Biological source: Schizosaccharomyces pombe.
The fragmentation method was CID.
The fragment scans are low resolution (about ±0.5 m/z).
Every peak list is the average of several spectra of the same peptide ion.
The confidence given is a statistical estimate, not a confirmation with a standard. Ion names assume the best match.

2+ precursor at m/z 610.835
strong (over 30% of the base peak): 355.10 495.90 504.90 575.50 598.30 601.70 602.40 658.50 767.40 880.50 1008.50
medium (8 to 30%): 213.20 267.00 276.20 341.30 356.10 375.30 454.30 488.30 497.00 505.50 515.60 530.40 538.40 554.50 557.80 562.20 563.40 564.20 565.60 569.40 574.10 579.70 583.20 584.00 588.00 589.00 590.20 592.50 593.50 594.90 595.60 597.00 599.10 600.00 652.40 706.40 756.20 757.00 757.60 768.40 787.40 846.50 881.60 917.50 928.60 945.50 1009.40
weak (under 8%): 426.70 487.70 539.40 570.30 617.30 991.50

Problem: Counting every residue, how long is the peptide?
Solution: It contains 10 residues.

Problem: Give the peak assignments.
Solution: 276.20 (y2 +TR), 375.30 (y3 +V), 538.40 (y4 +Y), 652.40 (y5 +N), 767.40 (y6 +D), 880.50 (y7 +L), 1008.50 (y8 +Q), 504.90 (y8++), 554.50 (y9++ +V), 213.20 (b2 +IV), 341.30 (b3 +Q), 454.30 (b4 +L), 569.40 (b5 +D), 846.50 (b7 +NY), 945.50 (b8 +V), 991.50 (y8-NH3), 928.60 (b8-NH3), 601.70 (parent-H2O++), 539.40 (y4 isotope), 768.40 (y6 isotope), 881.60 (y7 isotope), 1009.40 (y8 isotope)

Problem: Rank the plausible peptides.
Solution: IVQLDNYVTR [99%]

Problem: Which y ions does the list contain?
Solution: y2, y3, y4, y5, y6, y7, y8 and y9.

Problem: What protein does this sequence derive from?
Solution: Glycerophosphocholine phosphodiesterase gde1 (gde1, Q9C104), residues 76 to 85.

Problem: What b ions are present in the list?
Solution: b2, b3, b4, b5, b7 and b8.